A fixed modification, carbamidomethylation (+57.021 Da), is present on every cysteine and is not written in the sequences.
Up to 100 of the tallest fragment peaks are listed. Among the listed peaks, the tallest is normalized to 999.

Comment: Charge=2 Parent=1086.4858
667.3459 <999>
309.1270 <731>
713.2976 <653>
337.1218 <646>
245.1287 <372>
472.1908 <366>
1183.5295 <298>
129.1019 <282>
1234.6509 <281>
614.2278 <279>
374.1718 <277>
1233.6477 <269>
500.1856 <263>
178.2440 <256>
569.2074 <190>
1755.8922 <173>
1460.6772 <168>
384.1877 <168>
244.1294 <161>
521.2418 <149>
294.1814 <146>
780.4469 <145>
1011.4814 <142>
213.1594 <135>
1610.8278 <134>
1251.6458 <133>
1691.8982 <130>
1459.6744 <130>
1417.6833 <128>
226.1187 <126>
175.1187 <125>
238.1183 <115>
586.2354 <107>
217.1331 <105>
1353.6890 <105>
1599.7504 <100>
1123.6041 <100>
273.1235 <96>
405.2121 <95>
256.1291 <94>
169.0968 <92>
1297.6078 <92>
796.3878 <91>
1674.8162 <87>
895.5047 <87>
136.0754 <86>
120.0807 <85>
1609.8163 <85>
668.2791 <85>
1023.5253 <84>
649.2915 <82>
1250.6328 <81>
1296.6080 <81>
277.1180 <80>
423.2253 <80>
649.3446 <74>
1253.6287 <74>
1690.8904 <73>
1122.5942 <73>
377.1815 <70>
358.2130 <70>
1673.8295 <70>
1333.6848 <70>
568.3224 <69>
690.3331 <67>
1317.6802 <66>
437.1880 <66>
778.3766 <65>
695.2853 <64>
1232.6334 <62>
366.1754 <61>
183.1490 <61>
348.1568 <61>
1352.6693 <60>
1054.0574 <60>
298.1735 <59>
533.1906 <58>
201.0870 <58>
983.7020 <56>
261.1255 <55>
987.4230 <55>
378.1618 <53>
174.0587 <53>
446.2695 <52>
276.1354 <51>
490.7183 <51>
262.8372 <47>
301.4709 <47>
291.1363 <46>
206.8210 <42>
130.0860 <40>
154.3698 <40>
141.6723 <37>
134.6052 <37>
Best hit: (+26.02)-M(+15.99)YYNVYIGDNTEPFEFK (0.90)
Modified residues: an acetaldehyde adduct on the N-terminus and oxidation on M1; Monoisotopic mass: 2170.9558 Da; Error: +0.6 ppm; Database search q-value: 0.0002; Order taken from the database: G8-D9, N10-T11, P13-F14, F16-K17
Marked peaks: F immonium = 120.0807; y(1)-H2O = 129.1019; y(1)-NH3 = 130.0860; Y immonium = 136.0754; b(1) = 174.0587; PF-CO internal = 217.1331; PF internal = 245.1287; b(2)-CH4SO = 273.1235; FE internal = 277.1180; y(2) = 294.1814; a(2) = 309.1270; b(2) = 337.1218; EPF internal = 374.1718; YNV internal = 377.1815; y(3)-H2O = 405.2121; y(3) = 423.2253; a(3) = 472.1908; b(3) = 500.1856; PFEF internal = 521.2418; a(4) = 586.2354; b(4) = 614.2278; y(5) = 667.3459; b(5)-H2O = 695.2853; b(5) = 713.2976; y(6)-H2O = 778.3766; y(6) = 796.3878; y(8) = 1011.4814; y(10) = 1183.5295; y(11) = 1296.6080; y(11)+i = 1297.6078; y(12) = 1459.6744; y(12)+i = 1460.6772

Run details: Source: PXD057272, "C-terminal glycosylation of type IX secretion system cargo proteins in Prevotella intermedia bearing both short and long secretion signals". Derived from Prevotella intermedia ATCC 25611 = DSM 20706. Sample details: strain: ATCC 25611; medium: brain-heart infusion and tryptic soy broth with hemin, vitamin K and cysteine; time: 24 h growth. Proteins were cut into peptides with trypsin. The data come from Orbitrap Fusion Lumos.